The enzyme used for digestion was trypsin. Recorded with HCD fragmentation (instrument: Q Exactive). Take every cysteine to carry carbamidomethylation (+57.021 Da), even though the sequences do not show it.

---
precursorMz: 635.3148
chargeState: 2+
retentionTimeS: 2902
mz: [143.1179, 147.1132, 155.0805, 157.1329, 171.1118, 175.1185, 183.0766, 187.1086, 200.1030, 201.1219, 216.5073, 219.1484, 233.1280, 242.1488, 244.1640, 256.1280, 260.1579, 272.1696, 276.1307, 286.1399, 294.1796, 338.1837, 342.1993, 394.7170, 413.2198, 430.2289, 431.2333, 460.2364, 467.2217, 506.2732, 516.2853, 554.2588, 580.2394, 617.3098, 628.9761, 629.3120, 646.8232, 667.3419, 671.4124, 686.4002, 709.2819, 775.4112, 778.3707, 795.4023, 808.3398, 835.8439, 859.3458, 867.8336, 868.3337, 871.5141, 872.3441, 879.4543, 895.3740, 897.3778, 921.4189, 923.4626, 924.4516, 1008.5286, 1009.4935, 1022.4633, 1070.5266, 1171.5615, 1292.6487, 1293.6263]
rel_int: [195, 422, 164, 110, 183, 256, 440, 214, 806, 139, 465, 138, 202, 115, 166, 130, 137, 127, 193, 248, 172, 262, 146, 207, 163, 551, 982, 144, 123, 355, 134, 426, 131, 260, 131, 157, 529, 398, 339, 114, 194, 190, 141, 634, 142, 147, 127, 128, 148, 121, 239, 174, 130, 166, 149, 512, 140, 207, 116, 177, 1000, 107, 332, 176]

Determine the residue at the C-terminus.
R = arginine.

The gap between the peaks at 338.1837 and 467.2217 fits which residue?
Spacing 129.0380 -> glutamate (E), residue mass 129.0426.

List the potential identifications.
AQFQQLSEYR 0.99

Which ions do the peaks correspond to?
y1 = 175.1185 | b2-17 = 183.0766 | b2 = 200.1030 | y2 = 338.1837 | y3 = 467.2217 | y4 = 554.2588 | y5 = 667.3419 | y6-17 = 778.3707 | y6 = 795.4023 | y7 = 923.4626 | y8 = 1070.5266

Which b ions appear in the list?
b2.

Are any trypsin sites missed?
No missed sites.